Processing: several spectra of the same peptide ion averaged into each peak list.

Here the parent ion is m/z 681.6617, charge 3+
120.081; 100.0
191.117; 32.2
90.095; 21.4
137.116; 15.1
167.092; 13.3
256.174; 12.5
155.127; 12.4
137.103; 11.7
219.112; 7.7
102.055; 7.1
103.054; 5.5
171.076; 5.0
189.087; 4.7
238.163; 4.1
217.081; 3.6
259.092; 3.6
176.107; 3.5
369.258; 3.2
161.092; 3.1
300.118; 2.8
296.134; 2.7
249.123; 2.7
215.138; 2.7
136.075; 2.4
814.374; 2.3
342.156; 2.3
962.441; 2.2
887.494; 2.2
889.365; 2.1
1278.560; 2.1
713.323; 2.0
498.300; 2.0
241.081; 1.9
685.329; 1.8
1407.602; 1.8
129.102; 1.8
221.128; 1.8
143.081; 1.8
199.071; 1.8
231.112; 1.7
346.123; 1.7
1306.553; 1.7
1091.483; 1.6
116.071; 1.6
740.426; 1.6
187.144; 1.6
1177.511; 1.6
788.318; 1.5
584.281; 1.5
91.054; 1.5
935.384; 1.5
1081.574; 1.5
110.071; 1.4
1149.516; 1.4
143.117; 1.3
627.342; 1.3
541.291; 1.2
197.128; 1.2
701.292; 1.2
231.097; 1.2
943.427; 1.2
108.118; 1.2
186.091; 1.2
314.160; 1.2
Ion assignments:
219.112,b2
129.102,y1-H2O
116.071,y2-NH3++
191.117,a2
161.092,int. TS-CO
171.076,int. TS-H2O
187.144,int. LT-CO
189.087,int. TS
197.128,int. LT-H2O
199.071,int. SE-H2O
215.138,int. LT
217.081,int. SE
221.128,int. FT-CO
231.097,int. EE-CO
231.112,int. FT-H2O
241.081,int. EE-H2O
249.123,int. FT
259.092,int. EE
296.134,int. TH[Carbamidomethyl]
314.160,int. H[Carbamidomethyl]F-CO
342.156,int. H[Carbamidomethyl]F
346.123,int. SEE
584.281,int. H[Carbamidomethyl]FLE
102.055,imm(E)
110.071,imm(H)
120.081,imm(F)
Possible identities:
#1 AFTSEEFTH[Carbamidomethyl]FLEE[Carbamidomethyl]LTK (confidence 10%)
#2 AFTSEEFTH[Carbamidomethyl]FLE[Carbamidomethyl]ELTK (confidence 10%)
#3 AFTSE[Carbamidomethyl]EFTH[Carbamidomethyl]FLEELTK (confidence 10%)
#4 AFTSEE[Carbamidomethyl]FTH[Carbamidomethyl]FLEELTK (confidence 10%)
#5 another sequence or form (confidence 60%)
Same sequence; the site is what is uncertain.

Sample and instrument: The sample was taken from Escherichia coli. The data were collected using HCD fragmentation.